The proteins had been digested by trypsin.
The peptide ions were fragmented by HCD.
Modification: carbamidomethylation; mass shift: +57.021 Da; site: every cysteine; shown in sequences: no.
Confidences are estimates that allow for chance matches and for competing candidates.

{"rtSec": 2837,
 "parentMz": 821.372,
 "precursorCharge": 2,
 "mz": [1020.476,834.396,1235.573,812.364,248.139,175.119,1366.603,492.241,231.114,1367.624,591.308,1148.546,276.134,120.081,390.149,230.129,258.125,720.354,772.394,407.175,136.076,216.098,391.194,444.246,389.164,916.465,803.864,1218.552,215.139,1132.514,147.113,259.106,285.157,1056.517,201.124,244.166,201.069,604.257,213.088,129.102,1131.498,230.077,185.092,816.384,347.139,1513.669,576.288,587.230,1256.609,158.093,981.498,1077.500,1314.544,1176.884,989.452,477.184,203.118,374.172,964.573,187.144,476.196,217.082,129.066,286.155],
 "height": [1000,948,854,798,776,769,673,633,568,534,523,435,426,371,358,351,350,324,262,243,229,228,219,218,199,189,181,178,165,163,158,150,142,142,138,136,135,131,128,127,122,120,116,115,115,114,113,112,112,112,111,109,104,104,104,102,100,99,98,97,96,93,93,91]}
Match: QFMSQWNEVTTDR (0.99)
Mods: none; Elemental formula: C70H104N20O24S; Calculated mass: 1640.7253 Da; Share of listed intensity explained: 68%; Cleavages seen: 11 of 12; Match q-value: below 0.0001
Interpreted peaks:
| m/z | ion |
|---|---|
| 120.081 | imm F |
| 158.093 | y1-NH3 |
| 175.119 | y1 |
| 201.124 | int VT |
| 216.098 | int SQ |
| 217.082 | int TD |
| 248.139 | a2 |
| 258.125 | b2-H2O |
| 259.106 | b2-NH3 |
| 276.134 | b2 |
| 347.139 | int MSQ |
| 374.172 | y3-NH3 |
| 389.164 | b3-H2O |
| 390.149 | b3-NH3 |
| 391.194 | y3 |
| 407.175 | b3 |
| 476.196 | b4-H2O |
| 477.184 | b4-NH3 |
| 492.241 | y4 |
| 591.308 | y5 |
| 604.257 | b5-H2O |
| 720.354 | y6 |
| 812.364 | p-H2O++ |
| 816.384 | y7-H2O |
| 834.396 | y7 |
| 1020.476 | y8 |
| 1131.498 | y9-NH3 |
| 1148.546 | y9 |
| 1218.552 | y10-NH3 |
| 1235.573 | y10 |
| 1366.603 | y11 |
| 1513.669 | y12 |